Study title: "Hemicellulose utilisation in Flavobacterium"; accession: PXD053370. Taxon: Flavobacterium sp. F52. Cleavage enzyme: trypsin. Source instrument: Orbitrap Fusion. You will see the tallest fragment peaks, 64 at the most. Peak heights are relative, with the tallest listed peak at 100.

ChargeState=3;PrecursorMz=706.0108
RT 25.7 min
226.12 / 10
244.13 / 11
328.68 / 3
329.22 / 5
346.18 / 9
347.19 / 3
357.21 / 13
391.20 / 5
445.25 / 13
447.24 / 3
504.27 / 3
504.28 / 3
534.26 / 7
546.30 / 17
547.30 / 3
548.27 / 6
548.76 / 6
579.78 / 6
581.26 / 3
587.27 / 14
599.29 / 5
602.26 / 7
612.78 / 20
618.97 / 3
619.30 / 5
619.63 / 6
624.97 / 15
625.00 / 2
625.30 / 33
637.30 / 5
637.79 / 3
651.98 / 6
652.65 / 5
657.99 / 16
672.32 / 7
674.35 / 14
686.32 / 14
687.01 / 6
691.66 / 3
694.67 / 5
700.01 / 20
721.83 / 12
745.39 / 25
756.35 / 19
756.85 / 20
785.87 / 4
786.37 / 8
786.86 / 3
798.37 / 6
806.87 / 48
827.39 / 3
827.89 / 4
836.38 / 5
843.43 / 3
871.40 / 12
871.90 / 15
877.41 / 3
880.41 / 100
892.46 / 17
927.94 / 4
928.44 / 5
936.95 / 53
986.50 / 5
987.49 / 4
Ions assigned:
b(3)-H2O	226.12
b(3)	244.13
y(6)-H2O²⁺	328.68
a(4)	329.22
y(3)	346.18
b(4)	357.21
y(4)	445.25
b(5)	504.28
y(5)	546.30
b(10)²⁺	548.27
b(10)²⁺ iso1	548.76
y(10)²⁺	579.78
b(11)²⁺	612.78
y(16)³⁺	624.97
y(16)³⁺ iso1	625.30
y(11)²⁺	637.30
y(17)³⁺	657.99
y(6)	674.35
b(12)²⁺	686.32
y(18)³⁺	687.01
p-H2O³⁺	700.01
b(13)²⁺	721.83
y(7)	745.39
y(13)²⁺	756.35
y(13)²⁺ iso1	756.85
b(14)²⁺	785.87
b(14)²⁺ iso1	786.37
y(14)-NH3²⁺	798.37
y(14)²⁺	806.87
b(15)-H2O²⁺	827.39
b(15)-NH3²⁺	827.89
b(15)²⁺	836.38
b(8)	843.43
y(15)-H2O²⁺	871.40
y(15)-NH3²⁺	871.90
b(16)-NH3²⁺	877.41
y(15)²⁺	880.41
y(8)	892.46
y(16)-H2O²⁺	927.94
y(16)-NH3²⁺	928.44
y(16)²⁺	936.95
y(17)²⁺	986.50
Interpretation: GSVIFTTHDHEFAQTVGNR
Assignment confidence: fair, 75%
Close rivals: GSVLFTTHDHEFAQTVGNR (speculative, 25%)
The sequence fits with Ile and with Leu.
Precursor neutral mass: 2115.011 Da